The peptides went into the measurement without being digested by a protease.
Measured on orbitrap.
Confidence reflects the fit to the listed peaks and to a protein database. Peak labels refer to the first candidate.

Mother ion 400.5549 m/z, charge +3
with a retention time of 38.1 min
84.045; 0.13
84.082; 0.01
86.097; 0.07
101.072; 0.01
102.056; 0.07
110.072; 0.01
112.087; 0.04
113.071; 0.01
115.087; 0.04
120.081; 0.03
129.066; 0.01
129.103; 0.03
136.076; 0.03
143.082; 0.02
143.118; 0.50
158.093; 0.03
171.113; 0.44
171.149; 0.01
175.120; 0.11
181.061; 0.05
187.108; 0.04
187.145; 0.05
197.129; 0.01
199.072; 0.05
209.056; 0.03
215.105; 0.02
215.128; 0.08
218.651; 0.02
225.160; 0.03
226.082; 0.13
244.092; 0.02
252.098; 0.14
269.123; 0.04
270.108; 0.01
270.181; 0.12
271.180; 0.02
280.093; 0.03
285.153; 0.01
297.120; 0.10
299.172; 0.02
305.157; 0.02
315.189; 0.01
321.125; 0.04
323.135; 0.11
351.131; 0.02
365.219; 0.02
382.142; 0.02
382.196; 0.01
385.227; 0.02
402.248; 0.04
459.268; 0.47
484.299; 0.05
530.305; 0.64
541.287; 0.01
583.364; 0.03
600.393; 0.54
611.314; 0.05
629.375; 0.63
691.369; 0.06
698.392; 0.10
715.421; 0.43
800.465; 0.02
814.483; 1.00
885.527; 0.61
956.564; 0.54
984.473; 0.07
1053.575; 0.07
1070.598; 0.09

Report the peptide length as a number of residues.
Residue count: 11.

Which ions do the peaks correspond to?
84.05  Imm-E-H2O
102.06  a1
112.09  Imm-R-NH3
115.09  int. AA-CO
143.08  int. AA
158.09  y1-NH3
175.12  y1
226.08  b2-H2O
244.09  b2
297.12  b3-H2O
385.23  y3-NH3
484.30  y4-NH3
583.36  y5-NH3
600.39  y5
698.39  y6-NH3
715.42  y6
814.48  y7
885.53  y8
956.56  y9
1053.58  y10-NH3
1070.60  y10

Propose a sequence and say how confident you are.
ENAAVDVVRAR
Chance of being right: 0.99
Probably mixed in: AVVAGGLGR/2 at m/z 400.24, with b2 171.11, b3 270.18, y4 402.25, y5 459.27, y6 530.31, y7 629.38